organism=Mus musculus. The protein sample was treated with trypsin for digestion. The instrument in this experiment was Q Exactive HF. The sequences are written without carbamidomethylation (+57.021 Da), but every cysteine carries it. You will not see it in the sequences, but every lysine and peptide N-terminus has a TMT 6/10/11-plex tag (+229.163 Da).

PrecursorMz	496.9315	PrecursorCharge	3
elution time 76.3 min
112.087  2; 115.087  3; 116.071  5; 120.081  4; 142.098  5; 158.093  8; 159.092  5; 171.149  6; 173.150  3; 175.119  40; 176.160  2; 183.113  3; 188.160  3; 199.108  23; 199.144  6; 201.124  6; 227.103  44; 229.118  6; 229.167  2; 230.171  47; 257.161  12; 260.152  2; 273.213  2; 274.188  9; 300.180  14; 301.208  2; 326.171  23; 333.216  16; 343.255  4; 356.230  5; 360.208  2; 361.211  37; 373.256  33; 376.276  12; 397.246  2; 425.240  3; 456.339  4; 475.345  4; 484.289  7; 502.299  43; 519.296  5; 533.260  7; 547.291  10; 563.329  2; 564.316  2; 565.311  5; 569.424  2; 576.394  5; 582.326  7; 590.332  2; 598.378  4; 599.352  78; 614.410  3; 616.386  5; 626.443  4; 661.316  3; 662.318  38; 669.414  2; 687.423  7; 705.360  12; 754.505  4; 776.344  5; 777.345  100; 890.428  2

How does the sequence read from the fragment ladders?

Precursor record: m/z 496.9315 | charge 3+ | neutral mass 1487.773 Da.

y series from the C-terminal end, starting value H2O + H+ (19.018):
y1 175.119: +156.101 = R
y2 274.188: +99.069 = V
y3 373.256: +99.068 = V
y4 502.299: +129.043 = E
y5 599.352: +97.053 = P
What remains between the final y ion and the whole peptide (MH+)? 889.43 = a gap, left open

b ladder as read from the N-terminus, with a proton (1.007) as the base:
b1 361.211: +360.204 = M with the terminal +229.16
b2 547.291: +186.080 = W
b3 662.318: +115.027 = D
b4 777.345: +115.027 = D
b5 890.428: +113.083 = L/I

The peptide comes out as MWDDLPEVVR, calculated mass 1487.765 Da. Caveat: nothing in these steps tells L from I.

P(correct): 99%
Fragment annotation: 112.09 immonium R-NH3 | 158.09 y(1)-NH3 | 159.09 immonium W | 171.15 internal VV-CO | 175.12 y(1) | 199.11 internal PE-CO | 199.14 internal VV | 201.12 internal DL-CO | 227.10 internal PE | 229.12 internal DL | 230.17 intact tag | 257.16 y(2)-NH3 | 274.19 y(2) | 300.18 y(5)^2 | 326.17 internal DLP | 333.22 a(1) | 356.23 y(3)-NH3 | 361.21 b(1) | 373.26 y(3) | 425.24 internal PEVV | 484.29 y(4)-H2O | 502.30 y(4) | 519.30 a(2) | 547.29 b(2) | 582.33 y(5)-NH3 | 599.35 y(5) | 662.32 b(3) | 777.35 b(4) | 890.43 b(5)